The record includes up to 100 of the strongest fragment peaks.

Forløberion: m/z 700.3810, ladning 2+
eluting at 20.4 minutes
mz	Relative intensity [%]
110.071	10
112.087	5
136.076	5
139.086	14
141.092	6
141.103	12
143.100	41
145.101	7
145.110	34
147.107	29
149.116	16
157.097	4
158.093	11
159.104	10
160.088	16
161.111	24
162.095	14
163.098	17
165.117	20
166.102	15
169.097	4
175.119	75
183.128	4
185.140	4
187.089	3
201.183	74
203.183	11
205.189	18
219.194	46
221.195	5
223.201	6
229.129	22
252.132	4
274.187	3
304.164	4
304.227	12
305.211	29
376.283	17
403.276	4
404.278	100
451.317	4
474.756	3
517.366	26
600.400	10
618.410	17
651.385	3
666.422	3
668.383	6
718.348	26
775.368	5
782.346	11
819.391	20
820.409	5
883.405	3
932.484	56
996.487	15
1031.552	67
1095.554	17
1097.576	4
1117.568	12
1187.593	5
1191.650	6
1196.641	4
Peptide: [+304.2054]-VLTPAM[+15.9949]YER, very high, 99%
Modified residues: an iTRAQ 8-plex tag on the N-terminus and oxidation on M6
Formula: C55[13C]7H102N15[15N]O18S
Theoretical neutral mass: 1398.7484 Da
Precursor mass error: -0.7 ppm
Matched intensity: 38%
Backbone bonds with an ion: 5 of 8
Stretches of unproven order: P4-Y7
Fragment ions:
mz,ion
112.09,imm R-NH3
136.08,imm Y
158.09,y1-NH3
175.12,y1
304.16,y2
305.21,intact tag
376.28,a1
404.28,b1
517.37,b2
600.40,b3-H2O
618.41,b3
668.38,precursor-CH4SO(2+)
718.35,y6-CH4SO
782.35,y6
883.41,y7
932.48,y8-CH4SO
996.49,y8

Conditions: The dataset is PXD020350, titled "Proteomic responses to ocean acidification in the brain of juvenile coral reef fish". The sample originates from Acanthochromis polyacanthus. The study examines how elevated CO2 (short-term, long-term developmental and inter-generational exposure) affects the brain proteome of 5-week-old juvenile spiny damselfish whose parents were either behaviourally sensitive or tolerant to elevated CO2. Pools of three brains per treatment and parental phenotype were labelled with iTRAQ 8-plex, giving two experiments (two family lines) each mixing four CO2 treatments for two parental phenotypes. Whole brain proteins from AllPrep flow-through, acetone precipitated, urea lysis, trypsin digestion, Sep-Pak desalting, iTRAQ 8-plex labelling of pooled samples, SCX fractionation into 15 fractions, nanoLC-MS/MS on Q Exactive HF, positive mode, top-10 HCD, three technical replicates. Conditions of this sample: material: whole brain; time: juvenile, 5 weeks old; extract: protein, tryptic peptides, SCX fractionated; mixed channels: control and elevated CO2 (short-term, long-term, inter-generational) for sensitive and tolerant parental phenotypes. Proteins were digested with trypsin. Data were collected on Q Exactive HF.